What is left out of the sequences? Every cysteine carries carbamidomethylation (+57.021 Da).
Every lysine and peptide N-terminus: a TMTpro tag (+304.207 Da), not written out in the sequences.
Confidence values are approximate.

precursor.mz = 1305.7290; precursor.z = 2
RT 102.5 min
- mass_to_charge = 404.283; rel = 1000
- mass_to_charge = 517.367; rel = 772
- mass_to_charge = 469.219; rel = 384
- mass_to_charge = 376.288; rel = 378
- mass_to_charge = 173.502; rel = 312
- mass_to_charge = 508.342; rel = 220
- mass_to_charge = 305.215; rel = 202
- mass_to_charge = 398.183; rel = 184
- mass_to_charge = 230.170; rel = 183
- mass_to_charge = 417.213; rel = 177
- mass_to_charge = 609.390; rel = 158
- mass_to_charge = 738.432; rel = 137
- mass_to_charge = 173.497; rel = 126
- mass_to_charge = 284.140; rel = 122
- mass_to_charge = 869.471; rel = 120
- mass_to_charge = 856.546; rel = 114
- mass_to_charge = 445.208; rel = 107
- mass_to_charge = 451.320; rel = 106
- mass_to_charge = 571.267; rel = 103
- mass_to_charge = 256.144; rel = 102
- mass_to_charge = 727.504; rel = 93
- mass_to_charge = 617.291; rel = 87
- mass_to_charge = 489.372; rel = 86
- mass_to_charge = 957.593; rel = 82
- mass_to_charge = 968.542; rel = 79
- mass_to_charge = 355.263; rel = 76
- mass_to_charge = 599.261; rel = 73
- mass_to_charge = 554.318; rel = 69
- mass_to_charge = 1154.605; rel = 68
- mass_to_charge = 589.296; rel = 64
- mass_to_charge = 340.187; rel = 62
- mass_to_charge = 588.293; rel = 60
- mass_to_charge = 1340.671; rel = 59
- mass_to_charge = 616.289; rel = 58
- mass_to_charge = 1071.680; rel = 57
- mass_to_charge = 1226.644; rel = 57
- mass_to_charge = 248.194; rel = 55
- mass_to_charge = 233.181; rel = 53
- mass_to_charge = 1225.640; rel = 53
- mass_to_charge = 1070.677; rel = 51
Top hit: VLPLETLVTDAGEVMETGK
ID confidence: near certain, 99%
Modified residues: only the fixed ones
Calculated monoisotopic mass: 2609.4483 Da
Explained intensity: 63%
Protein match: Stalled ribosome sensor GCN1 (Gcn1, F1LRI5)
Organism: Rattus norvegicus
Measured neutral mass: 2609.443 Da
Order taken from the database: P3-L4, V8-T9, G12-E13
Fragment assignments: 451.320 [y1], 508.342 [y2], 609.390 [y3], 738.432 [y4], 869.471 [y5], 968.542 [y6], 1154.605 [y8], 1225.640 [y9], 1340.671 [y10], 404.283 [b1], 517.367 [b2], 727.504 [b4], 856.546 [b5], 957.593 [b6], 1070.677 [b7], 376.288 [a1], 489.372 [a2], 340.187 [internal PLE], 554.318 [internal PLETL], 305.215 [tag ion], 1071.680 [b7 isotope], 1226.644 [y9 isotope]

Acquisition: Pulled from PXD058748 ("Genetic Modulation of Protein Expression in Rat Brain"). Origin (species): Rattus norvegicus. Experimental condition: material: whole brain. The protease here was trypsin. Fragmentation: HCD; instrument: Orbitrap Fusion.